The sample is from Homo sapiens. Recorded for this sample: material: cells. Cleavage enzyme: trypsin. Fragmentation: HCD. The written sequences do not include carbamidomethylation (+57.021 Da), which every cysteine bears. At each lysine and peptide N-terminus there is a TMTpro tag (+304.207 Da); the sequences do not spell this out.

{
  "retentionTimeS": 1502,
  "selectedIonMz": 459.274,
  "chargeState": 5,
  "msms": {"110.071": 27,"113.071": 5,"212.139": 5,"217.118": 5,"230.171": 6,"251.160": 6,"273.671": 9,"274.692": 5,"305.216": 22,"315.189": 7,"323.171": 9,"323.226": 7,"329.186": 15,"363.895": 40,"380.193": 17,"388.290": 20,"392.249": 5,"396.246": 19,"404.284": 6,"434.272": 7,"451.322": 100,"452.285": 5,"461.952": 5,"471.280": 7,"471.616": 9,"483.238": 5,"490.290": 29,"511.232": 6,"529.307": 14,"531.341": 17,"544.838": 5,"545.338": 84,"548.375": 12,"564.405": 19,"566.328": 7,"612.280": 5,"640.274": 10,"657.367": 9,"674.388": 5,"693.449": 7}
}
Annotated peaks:
451.322	y(1)
545.338	b(4)^2+
363.895	b(4)^3+
490.290	b(8)^3+
110.071	Imm-H
305.216	intact tag
396.246	b(5)^3+
564.405	y(2)
380.193	internal-PPQG
329.186	b(3)^2+
529.307	b(2)
640.274	internal-PPQGME
657.367	b(3)
471.616	b(7)^3+ iso1
323.171	internal-PPQ
471.280	b(7)^3+
693.449	y(3)
511.232	internal-PPQGM
392.249	b(1)
Candidate: SHQKPPQGMEIK (99%)
Modifications: only the fixed ones | Bonds covered: 10 of 11 | Protein: Phosphoacetylglucosamine mutase (PGM3, O95394) | Protein's organism: Homo sapiens